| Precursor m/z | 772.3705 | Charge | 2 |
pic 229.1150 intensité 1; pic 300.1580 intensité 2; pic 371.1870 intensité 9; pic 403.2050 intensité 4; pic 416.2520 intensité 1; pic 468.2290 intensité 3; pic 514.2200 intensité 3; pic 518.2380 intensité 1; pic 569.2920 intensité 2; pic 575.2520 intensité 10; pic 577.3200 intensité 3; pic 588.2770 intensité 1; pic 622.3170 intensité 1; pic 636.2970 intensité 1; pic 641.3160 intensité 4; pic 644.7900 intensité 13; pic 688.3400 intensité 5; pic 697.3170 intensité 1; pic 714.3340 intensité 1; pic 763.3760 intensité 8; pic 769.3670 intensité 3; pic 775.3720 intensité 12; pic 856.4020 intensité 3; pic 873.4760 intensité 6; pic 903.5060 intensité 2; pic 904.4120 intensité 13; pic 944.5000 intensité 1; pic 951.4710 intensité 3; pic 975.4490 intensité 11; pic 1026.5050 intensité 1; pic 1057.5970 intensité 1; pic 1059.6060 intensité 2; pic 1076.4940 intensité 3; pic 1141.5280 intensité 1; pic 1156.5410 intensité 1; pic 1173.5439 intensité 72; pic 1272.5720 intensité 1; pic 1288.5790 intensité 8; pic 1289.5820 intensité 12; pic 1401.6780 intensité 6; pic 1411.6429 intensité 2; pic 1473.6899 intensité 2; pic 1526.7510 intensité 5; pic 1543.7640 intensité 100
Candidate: AAIDPTAESLGDMPR
Confidence: 0.99
Other contenders: none in contention
Mods: none
Formula: C64H106N18O24S
Mass error: -5.4 ppm
Share of listed intensity explained: 59%
Bonds covered: 12 of 14
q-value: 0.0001
Protein: peptidylprolyl isomerase (PDIGIT_LOCUS8617, A0A9W4UJS7)
Organism: Periconia digitata
Precursor neutral mass: 1542.726 Da
Peptide ends: one end was not made by the enzyme
Peak labels: internal ID (229.1150) | b4 (371.1870) | y3 (403.2050) | y4 (518.2380) | b6 (569.2920) | y5 (575.2520) | b7-H2O (622.3170) | y12^2 (644.7900) | y6 (688.3400) | p-H2O^2 (763.3760) | b8 (769.3670) | y7 (775.3720) | b9 (856.4020) | y8 (904.4120) | b10-H2O (951.4710) | y9 (975.4490) | b11 (1026.5050) | y10 (1076.4940) | b12 (1141.5280) | y11-NH3 (1156.5410) | y11 (1173.5439) | b13 (1272.5720) | y12 (1288.5790) | y12 isotope (1289.5820) | y13 (1401.6780)

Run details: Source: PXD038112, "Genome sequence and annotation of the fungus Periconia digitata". The sample was taken from Periconia digitata. The peptides come from proteins digested with trypsin. Spectra were acquired on timsTOF Pro.